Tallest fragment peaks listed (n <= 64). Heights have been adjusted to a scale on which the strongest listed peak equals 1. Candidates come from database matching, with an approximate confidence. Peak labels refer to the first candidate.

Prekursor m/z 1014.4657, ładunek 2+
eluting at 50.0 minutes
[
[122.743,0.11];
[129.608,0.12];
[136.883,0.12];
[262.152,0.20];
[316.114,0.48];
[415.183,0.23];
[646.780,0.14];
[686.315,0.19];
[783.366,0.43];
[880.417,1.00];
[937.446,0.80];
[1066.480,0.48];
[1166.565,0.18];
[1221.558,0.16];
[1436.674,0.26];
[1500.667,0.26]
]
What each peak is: 262.152 -> y2, 686.315 -> y6, 783.366 -> y7, 880.417 -> y8, 937.446 -> y9, 1066.480 -> y10, 1500.667 -> y14, 316.114 -> b3, 415.183 -> b4, 1436.674 -> y14-64
Ranking:
1. GEEVISM(+15.99)TVEGPPPPDDSR - 0.99
Mods: oxidation on M7; Intensity explained: 84%; Bond coverage: 9 of 18; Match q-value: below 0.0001; Measured neutral mass: 2026.917 Da; Stretches of unproven order: G1-E3, S6-V9, P14-D17, S18-R19

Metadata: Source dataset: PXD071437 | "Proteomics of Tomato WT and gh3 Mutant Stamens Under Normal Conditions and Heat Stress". Taxonomy: Solanum lycopersicum. Recorded for this sample: strain: Micro-Tom; material: stamens from 10 mm floral buds. Cleavage enzyme: trypsin. The measurements were made on Q Exactive.